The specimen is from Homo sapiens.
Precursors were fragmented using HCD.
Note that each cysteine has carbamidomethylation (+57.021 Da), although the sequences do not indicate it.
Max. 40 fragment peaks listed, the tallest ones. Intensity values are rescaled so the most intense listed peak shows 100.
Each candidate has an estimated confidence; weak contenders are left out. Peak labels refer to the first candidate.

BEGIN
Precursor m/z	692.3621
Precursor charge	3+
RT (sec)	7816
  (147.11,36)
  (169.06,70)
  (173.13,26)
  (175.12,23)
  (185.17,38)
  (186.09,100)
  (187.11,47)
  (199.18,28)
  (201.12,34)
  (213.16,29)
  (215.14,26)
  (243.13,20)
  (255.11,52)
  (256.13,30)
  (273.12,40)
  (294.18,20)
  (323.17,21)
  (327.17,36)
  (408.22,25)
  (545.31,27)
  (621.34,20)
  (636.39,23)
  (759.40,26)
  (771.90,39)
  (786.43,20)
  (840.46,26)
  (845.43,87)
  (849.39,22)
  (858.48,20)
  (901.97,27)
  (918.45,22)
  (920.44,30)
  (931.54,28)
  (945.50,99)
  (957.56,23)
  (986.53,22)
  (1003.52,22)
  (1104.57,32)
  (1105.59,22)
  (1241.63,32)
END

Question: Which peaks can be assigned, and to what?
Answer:
- y1, 147.11
- y2, 294.18
- y3, 408.22
- y7, 840.46
- y8, 1003.52
- y9, 1104.57
- y10, 1241.63
- y13++, 771.90
- y14++, 845.43
- y15++, 901.97
- y16++, 945.50
- b2, 186.09
- b3, 273.12
- y5-NH3++, 327.17
- b2-NH3, 169.06
- b3-H2O, 255.11
- int. SI-CO, 173.13
- int. SI, 201.12
- int. TI, 215.14

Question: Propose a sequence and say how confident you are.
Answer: GQSIFSTIHTYGLYVNFK 0.99

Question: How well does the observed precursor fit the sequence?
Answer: Using the theoretical m/z of 692.3581, one obtains an error of +5.8 ppm.

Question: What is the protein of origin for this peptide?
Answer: Dedicator of cytokinesis protein 5 (DOCK5, Q9H7D0), residues 212 to 229.

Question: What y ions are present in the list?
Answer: y1, y2, y3, y7, y8, y9, y10, y13, y14, y15 and y16.

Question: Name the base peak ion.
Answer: m/z 186.09 is b2: the first 2 residues (GQ), charge 1+.